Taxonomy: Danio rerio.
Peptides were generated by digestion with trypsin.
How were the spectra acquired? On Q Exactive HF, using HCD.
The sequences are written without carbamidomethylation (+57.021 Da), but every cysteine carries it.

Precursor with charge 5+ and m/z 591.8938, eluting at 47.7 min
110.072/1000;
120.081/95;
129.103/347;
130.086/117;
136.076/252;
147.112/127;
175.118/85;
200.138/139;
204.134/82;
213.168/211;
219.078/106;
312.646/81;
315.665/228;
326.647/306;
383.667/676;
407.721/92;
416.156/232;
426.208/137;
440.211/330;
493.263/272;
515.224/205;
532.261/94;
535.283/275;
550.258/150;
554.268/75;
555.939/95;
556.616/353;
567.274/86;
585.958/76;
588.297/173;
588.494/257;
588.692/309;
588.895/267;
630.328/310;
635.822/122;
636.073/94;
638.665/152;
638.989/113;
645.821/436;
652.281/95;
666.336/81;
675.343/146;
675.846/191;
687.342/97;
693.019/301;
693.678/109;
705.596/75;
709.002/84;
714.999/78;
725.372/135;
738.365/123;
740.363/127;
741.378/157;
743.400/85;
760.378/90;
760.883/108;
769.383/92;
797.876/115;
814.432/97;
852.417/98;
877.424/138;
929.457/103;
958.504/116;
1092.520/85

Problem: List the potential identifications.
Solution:
1) HYDVHNLYGLSHTKPTYDALHSTTGK [very high]

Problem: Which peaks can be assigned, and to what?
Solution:
immonium H: 110.072
b6++: 383.667
y12++: 645.821
y1-H2O: 129.103
b7++: 440.211
y6: 630.328
precursor-NH3^5 iso1: 588.692
b5++: 326.647
y19+++: 693.019
y5: 493.263
precursor-NH3^5 iso2: 588.895
precursor-NH3^5: 588.494
immonium Y: 136.076
b3: 416.156
y6++: 315.665
b4: 515.224
b15+++: 588.297
y18+++: 638.665
b9++: 550.258
y1: 147.112
b19+++: 738.365
y1-NH3: 130.086
y14++ iso1: 760.883
y9: 929.457
y8: 814.432
b5: 652.281
b14+++: 555.939
y8++: 407.721
y14++: 760.378
y10: 1092.520
y7: 743.400
y2: 204.134

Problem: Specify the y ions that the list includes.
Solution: y1, y2, y5, y6, y7, y8, y9, y10, y12, y14, y18 and y19.